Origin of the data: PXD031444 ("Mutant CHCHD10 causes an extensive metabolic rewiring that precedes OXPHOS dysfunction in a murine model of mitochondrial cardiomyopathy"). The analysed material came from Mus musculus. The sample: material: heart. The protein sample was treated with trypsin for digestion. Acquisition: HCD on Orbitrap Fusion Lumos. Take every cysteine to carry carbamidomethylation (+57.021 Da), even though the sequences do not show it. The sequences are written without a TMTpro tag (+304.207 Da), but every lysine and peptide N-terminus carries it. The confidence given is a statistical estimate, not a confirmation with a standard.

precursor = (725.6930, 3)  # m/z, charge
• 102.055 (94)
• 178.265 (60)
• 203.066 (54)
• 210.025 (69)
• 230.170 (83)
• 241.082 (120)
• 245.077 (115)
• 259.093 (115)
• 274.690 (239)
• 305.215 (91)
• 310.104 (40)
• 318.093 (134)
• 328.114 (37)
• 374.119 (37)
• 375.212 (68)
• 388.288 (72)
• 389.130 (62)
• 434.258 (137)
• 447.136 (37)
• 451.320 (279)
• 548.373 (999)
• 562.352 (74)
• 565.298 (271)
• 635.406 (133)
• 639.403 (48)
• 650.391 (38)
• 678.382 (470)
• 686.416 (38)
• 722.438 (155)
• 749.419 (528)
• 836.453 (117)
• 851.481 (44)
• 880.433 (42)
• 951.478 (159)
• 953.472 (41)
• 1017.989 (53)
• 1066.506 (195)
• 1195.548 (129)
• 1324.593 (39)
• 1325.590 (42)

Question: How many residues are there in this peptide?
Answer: 14 residues.

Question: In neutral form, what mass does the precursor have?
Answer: By the relation M = (m/z − 1.00728) × 3, M is 2174.057 Da.

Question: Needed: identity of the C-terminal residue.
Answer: Lysine [K].

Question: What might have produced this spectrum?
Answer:
1. EMLASDDEEESSPK - 99%

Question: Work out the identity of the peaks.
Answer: 451.320 is y1 | 548.373 is y2 | 274.690 is y2^2 | 635.406 is y3 | 722.438 is y4 | 851.481 is y5 | 434.258 is b1 | 565.298 is b2 | 678.382 is b3 | 749.419 is b4 | 836.453 is b5 | 951.478 is b6 | 1066.506 is b7 | 1195.548 is b8 | 1324.593 is b9 | 650.391 is a3 | 203.066 is internal SD | 241.082 is internal EE-H2O | 245.077 is internal DE | 259.093 is internal EE | 318.093 is internal SDD | 374.119 is internal DEE | 389.130 is internal ASDD | 447.136 is internal SDDE | 102.055 is imm E | 305.215 is intact tag | 1325.590 is b9 13C

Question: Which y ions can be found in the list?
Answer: y1, y2, y3, y4 and y5.

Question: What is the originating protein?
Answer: Nexilin (Nexn, Q7TPW1), residues 12 to 25.

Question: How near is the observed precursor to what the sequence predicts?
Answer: m/z (calc) = 725.6921; error = +1.2 ppm.